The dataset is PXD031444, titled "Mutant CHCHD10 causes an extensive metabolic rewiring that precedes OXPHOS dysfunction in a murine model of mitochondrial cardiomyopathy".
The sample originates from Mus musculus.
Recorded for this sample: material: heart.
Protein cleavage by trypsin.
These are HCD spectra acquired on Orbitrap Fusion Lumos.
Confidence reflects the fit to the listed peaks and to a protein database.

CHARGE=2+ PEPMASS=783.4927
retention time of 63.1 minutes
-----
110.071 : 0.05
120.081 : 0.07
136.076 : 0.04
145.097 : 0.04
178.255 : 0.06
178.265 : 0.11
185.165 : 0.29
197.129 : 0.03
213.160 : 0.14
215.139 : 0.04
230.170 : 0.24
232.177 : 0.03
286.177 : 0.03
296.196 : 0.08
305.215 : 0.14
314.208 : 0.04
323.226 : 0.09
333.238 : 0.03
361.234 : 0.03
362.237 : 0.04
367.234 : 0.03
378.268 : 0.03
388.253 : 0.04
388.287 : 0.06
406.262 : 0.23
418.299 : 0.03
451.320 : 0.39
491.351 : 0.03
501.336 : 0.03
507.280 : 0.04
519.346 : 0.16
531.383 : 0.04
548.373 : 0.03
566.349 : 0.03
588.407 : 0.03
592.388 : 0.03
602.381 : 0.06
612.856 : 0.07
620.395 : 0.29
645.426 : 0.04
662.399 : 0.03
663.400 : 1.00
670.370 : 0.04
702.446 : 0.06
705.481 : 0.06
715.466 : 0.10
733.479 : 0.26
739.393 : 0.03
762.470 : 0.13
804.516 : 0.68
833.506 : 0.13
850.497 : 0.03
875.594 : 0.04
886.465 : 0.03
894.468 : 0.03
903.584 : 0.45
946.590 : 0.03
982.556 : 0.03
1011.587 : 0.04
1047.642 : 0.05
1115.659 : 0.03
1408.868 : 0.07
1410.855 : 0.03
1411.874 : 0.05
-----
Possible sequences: {"(+304.21)-TITIAVPDK(+304.21)": "99%"}
Modified residues: a TMTpro tag on the N-terminus and a TMTpro tag on K9
Intensity explained: 66%
Observed mass: 1564.971 Da
Residues the ladder does not order: none
Fragment annotation:
y3 663.400
b5 804.516
b6 903.584
y1 451.320
b3 620.395
b4 733.479
b1 406.262
b2 519.346
intact tag 305.215
y4 762.470
y5 833.506
b4-H2O 715.466
b3-H2O 602.381
a4 705.481
y7 1047.642
internal-IT 215.139
a6 875.594
y2 566.349
b8 1115.659
a2 491.351
internal-VP 197.129
a1 378.268
b2-H2O 501.336
internal-TIA 286.177
y6 946.590